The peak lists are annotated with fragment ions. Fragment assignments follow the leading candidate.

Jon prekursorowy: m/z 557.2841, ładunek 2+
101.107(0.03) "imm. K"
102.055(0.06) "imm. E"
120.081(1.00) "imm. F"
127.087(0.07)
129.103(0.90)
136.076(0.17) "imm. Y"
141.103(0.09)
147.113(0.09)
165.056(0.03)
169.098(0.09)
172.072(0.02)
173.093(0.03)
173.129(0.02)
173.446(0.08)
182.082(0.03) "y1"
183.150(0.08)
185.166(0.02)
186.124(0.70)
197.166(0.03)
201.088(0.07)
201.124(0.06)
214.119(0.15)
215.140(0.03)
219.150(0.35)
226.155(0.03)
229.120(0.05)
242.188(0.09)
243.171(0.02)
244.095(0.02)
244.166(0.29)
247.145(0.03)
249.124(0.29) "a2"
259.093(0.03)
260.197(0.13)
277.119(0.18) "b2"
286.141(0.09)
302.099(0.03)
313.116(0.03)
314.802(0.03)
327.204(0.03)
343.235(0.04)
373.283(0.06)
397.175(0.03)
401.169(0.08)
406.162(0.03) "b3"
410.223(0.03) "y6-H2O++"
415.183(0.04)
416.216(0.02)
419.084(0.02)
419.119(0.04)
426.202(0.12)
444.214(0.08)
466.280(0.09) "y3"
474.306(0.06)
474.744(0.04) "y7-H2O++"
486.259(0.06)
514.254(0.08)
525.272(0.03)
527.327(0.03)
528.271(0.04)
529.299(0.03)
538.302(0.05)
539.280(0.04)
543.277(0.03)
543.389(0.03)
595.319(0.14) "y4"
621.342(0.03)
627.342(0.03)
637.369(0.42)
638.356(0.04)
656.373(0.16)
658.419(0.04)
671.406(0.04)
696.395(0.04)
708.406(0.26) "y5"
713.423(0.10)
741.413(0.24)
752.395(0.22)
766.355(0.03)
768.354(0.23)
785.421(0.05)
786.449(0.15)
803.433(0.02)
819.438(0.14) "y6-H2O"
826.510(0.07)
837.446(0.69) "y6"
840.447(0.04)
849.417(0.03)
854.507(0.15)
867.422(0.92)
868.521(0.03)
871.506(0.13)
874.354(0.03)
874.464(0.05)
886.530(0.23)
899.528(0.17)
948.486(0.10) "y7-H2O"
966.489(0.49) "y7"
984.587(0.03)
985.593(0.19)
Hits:
  FEELERKY (confidence 99%)
Intensity explained: 30% | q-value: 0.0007 | Organism: Homo sapiens | Stretches of unproven order: R6-K7
Another precursor seems to contribute: KVVEDGILKL (2+, m/z 557.35): 260.197 (y2), 373.283 (y3), 543.389 (y5), 658.419 (y6), 741.413 (b7), 854.507 (b8), 886.530 (y8), 985.593 (y9)

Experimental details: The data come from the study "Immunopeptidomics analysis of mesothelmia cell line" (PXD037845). The origin of the sample is Homo sapiens. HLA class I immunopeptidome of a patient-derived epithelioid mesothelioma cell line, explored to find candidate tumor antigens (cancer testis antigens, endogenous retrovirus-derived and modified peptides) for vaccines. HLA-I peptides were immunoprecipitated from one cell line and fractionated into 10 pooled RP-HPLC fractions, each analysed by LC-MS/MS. Protease digestion: not performed. What were the spectra measured on? Orbitrap Fusion.